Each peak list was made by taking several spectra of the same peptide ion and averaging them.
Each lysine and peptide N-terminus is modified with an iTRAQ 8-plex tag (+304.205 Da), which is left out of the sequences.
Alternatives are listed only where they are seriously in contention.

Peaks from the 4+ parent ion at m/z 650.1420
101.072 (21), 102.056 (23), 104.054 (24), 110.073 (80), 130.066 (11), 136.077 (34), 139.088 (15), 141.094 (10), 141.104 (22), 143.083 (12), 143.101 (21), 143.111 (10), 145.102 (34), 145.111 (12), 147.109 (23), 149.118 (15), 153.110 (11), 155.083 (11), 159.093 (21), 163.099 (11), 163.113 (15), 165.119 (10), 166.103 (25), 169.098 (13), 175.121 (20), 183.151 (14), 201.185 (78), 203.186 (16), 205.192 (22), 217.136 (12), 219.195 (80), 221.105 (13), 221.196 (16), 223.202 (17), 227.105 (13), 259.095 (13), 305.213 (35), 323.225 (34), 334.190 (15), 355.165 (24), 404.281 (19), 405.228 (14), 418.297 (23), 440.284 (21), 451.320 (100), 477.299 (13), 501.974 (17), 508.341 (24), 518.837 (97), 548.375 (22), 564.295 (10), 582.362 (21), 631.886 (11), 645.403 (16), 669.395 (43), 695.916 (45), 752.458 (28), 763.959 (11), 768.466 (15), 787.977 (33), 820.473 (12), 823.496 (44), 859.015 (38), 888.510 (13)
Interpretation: GELKPEQLAAALVSMK (prob. 0.99)
Formula: C95[13C]21H201N28[15N]3O32S; Monoisotopic mass: 2596.5390 Da; Matched intensity: 38%; Cleavages seen: 11 of 15; Protein match: Bifunctional protein TrpGD (trpGD, P00904); Location: 228-243; Organism: Escherichia coli; Order not fixed by the main ion series: G1-K4, P5-E6
Annotated peaks:
101.07	imm. Q
102.06	imm. E
104.05	imm. M
305.21	cleaved tag
355.17	int PEQ
451.32	y1
518.84	b4++
582.36	y2
631.89	b6++
669.40	y3
695.92	b7++
752.46	b8++
768.47	y4
787.98	b9++
823.50	b10++
859.02	b11++

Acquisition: The origin of the sample is Escherichia coli. The spectra were recorded with HCD fragmentation.